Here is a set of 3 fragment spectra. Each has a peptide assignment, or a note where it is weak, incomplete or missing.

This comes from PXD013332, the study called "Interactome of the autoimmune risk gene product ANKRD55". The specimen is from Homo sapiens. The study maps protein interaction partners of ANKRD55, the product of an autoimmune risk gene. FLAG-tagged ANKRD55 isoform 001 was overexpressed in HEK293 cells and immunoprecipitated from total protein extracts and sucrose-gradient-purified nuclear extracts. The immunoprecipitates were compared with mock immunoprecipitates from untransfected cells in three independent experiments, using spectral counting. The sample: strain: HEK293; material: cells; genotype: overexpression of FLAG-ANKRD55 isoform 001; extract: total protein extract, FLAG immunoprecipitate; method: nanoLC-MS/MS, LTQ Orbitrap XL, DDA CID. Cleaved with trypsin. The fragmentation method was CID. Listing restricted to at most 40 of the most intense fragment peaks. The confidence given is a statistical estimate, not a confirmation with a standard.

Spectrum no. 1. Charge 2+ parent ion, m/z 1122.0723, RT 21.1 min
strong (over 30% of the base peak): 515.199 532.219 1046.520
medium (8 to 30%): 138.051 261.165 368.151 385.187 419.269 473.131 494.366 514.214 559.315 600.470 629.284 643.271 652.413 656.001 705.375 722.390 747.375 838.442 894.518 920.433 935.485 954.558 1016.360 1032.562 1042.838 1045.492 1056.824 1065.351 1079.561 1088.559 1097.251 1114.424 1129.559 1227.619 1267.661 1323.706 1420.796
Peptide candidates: {"QQQM(ox)PPPPPPPPPPPPAGGTGGK": "high"}
Monoisotopic mass: 2242.1205 Da
Cleavages seen: 6 of 22
Explained peaks: 368.151 [b3-NH3]; 385.187 [b3]; 514.214 [b4-H2O]; 515.199 [b4-NH3]; 532.219 [b4]; 838.442 [y10]; 920.433 [b8]; 935.485 [y11]; 1032.562 [y12]; 1323.706 [y15]

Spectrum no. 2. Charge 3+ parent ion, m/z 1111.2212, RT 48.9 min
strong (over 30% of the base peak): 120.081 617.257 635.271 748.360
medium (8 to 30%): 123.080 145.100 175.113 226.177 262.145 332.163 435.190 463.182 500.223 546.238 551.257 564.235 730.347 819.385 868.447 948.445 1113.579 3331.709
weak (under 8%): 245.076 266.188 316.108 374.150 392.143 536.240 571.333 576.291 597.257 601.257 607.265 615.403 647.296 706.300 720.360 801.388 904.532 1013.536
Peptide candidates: {"TAFDEAIAELDTLNEDSYKDSTLIM(ox)QLLR": "low"}
Explained peaks: 120.081 [F immonium]; 145.100 [a2]; 435.190 [b4]; 536.240 [a5]; 564.235 [b5]; 617.257 [b6-H2O]; 635.271 [b6]; 720.360 [a7]; 730.347 [b7-H2O]; 748.360 [b7]; 801.388 [b8-H2O]; 819.385 [b8]; 948.445 [b9]

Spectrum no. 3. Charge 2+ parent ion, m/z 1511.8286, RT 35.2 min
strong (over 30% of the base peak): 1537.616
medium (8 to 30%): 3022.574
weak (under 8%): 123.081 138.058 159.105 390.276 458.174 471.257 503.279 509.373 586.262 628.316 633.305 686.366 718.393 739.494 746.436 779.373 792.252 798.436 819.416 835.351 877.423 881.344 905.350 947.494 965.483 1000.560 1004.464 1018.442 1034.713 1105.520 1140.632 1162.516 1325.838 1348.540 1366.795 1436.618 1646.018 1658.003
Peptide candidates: {"ALKEENIQTLLINPNIATVQTSQGLADK": "low"}
Explained peaks: 503.279 [y5]; 798.436 [b7]; 819.416 [y8]; 947.494 [y9]; 1140.632 [b10]; 1366.795 [b12]